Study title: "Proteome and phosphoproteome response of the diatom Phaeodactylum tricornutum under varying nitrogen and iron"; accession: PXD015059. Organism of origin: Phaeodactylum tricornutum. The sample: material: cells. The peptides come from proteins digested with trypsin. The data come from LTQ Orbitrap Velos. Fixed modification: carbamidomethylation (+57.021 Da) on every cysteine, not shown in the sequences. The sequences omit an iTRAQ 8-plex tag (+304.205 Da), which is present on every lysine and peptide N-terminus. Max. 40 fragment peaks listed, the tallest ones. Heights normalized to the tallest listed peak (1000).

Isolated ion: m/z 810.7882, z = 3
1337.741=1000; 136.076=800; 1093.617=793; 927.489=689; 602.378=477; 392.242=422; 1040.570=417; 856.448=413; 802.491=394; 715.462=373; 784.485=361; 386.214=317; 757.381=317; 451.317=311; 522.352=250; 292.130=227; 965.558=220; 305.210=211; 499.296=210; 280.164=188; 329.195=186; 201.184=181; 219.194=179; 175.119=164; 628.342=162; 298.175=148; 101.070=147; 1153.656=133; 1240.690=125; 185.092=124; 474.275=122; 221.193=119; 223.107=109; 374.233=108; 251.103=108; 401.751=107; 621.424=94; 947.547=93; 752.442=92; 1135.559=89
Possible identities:
1. SPILSYQPSLLAVEEIGPGR	confident, 99%
PTMs: only the fixed ones
Formula: C103[13C]7H180N27[15N]O33
Precursor mass error: -1.9 ppm
Intensity explained: 85%
Protein's organism: Phaeodactylum tricornutum
Stretches of unproven order: P2-I3, P18-G19
Identified fragments:
1337.741=1000 y13; 136.076=800 immonium Y; 1093.617=793 b7; 927.489=689 y9; 602.378=477 b3; 392.242=422 b1; 1040.570=417 y10; 856.448=413 y8; 802.491=394 b5; 715.462=373 b4; 784.485=361 b5-H2O; 386.214=317 y4; 757.381=317 y7; 451.317=311 n/a; 522.352=250 n/a; 292.130=227 internal-YQ; 965.558=220 b6; 305.210=211 whole tag; 499.296=210 y5; 280.164=188 internal-PSL-H2O; 329.195=186 y3; 201.184=181 n/a; 219.194=179 n/a; 175.119=164 y1; 628.342=162 y6; 298.175=148 internal-PSL; 101.070=147 immonium Q; 1153.656=133 y11; 1240.690=125 y12; 185.092=124 internal-PS; 474.275=122 n/a; 221.193=119 n/a; 223.107=109 internal-SY-CO; 374.233=108 n/a; 251.103=108 internal-SY; 401.751=107 n/a; 621.424=94 n/a; 947.547=93 b6-H2O; 752.442=92 n/a; 1135.559=89 n/a